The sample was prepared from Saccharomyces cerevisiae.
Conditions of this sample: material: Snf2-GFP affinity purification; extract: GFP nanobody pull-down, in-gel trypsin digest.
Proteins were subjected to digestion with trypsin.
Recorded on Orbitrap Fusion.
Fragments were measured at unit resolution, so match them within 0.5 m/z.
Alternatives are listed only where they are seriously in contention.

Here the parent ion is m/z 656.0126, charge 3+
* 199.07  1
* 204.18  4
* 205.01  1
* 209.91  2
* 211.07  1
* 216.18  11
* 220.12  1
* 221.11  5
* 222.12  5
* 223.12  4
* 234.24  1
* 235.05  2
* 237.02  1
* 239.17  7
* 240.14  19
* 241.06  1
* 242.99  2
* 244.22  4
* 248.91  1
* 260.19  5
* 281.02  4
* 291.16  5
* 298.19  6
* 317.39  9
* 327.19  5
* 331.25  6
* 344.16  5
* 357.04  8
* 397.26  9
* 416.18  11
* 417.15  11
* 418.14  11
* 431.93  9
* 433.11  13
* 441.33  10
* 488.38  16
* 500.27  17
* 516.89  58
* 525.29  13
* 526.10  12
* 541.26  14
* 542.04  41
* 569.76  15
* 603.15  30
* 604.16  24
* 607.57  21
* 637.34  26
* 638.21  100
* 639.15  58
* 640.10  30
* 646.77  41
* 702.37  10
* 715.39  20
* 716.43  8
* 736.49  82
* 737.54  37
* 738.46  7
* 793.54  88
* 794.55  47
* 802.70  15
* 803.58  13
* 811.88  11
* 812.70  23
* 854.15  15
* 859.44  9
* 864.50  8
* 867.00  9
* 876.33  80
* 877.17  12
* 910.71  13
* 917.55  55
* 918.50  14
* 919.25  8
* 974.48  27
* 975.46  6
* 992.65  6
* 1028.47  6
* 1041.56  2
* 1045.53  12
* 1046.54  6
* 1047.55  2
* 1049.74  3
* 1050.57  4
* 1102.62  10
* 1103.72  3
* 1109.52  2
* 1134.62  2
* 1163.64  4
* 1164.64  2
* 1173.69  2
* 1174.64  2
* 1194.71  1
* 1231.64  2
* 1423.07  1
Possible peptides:
1) SQKEEISD[+57.0215]QKPIEHIK - 35%
2) SQKEE[+57.0215]ISDQKPIEHIK - 10%
3) SQKE[+57.0215]EISDQKPIEHIK - 10%
4) SQKEEISDQKPIEH[+57.0215]IK - 10%
The fragments leave the site open.
Measured neutral mass: 1965.016 Da
Peaks accounted for (best match):
216.18 b2
260.19 y2
327.19 b3-NH3
344.16 b3
397.26 y3
542.04 y13³⁺
569.76 b14³⁺
607.57 b15³⁺ or b10-NH3²⁺
715.39 b6
716.43 b6 M+1
736.49 y6
737.54 y6 M+1
811.88 y13²⁺
854.15 b14²⁺
864.50 y7
867.00 y14-H2O²⁺
876.33 y14²⁺
910.71 b15²⁺
974.48 b8
975.46 b8 M+1
992.65 y8
1102.62 b9
1103.72 b9 M+1
1164.64 y9